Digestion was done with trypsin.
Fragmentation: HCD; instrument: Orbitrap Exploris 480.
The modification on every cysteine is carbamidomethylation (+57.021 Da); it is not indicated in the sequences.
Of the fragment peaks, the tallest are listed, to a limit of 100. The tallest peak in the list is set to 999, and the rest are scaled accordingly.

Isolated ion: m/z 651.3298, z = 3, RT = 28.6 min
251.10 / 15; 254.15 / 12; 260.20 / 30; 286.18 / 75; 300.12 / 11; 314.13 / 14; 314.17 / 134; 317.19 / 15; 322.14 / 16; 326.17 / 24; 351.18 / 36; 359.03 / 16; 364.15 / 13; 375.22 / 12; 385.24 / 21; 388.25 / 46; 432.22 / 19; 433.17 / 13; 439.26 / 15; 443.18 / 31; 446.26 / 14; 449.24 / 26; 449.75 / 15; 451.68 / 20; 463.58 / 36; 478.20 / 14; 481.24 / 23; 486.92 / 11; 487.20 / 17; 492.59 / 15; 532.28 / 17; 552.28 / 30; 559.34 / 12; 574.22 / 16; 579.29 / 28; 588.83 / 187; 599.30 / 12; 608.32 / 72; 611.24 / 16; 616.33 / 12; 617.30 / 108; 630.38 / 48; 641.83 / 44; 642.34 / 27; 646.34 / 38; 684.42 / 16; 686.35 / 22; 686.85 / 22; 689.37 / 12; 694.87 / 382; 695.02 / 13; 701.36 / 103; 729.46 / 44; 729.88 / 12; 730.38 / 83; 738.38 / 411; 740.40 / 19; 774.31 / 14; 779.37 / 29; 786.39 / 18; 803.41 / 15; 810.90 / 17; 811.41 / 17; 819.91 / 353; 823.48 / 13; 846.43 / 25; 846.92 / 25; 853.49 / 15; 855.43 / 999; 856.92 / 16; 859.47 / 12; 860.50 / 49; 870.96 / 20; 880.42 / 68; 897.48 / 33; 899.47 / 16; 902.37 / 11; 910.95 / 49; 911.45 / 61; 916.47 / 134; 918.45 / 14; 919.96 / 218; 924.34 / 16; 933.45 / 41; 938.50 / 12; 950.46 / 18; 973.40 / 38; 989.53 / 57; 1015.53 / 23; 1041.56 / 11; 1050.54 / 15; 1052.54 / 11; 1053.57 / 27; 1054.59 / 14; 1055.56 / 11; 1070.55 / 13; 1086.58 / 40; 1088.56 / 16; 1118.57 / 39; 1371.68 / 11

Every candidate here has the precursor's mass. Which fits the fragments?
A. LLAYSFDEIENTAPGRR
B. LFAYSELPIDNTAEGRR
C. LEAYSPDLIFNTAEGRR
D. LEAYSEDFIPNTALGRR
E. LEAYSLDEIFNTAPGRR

The answer is LEAYSPDLIFNTAEGRR, option C.

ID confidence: 0.90
Interpreted peaks: 251.10 (YS internal), 286.18 (a3+), 300.12 (SPD internal), 314.17 (b3+), 322.14 (AYS internal), 326.17 (PDL internal), 364.15 (EAY internal), 388.25 (y3+), 439.26 (PDLI internal), 588.83 (y10++), 646.34 (y11++), 689.37 (y6+), 694.87 (y12++), 729.88 (y13-NH3++), 738.38 (y13++), 786.39 (y7-NH3+), 803.41 (y7+), 819.91 (y14++), 846.43 (y15-H2O++), 846.92 (y15-NH3++), 855.43 (y15++), 910.95 (y16-H2O++), 911.45 (y16-NH3++), 919.96 (y16++), 933.45 (y8-NH3+)
Another precursor seems to contribute: TGHEDAYQAVTEAFDAAR, 3+, precursor 651.30. Ions: 317.19 (y3+), 432.22 (y4+), 579.29 (y5+), 611.24 (b6+), 779.37 (y7+), 880.42 (y8+), 973.40 (b9+)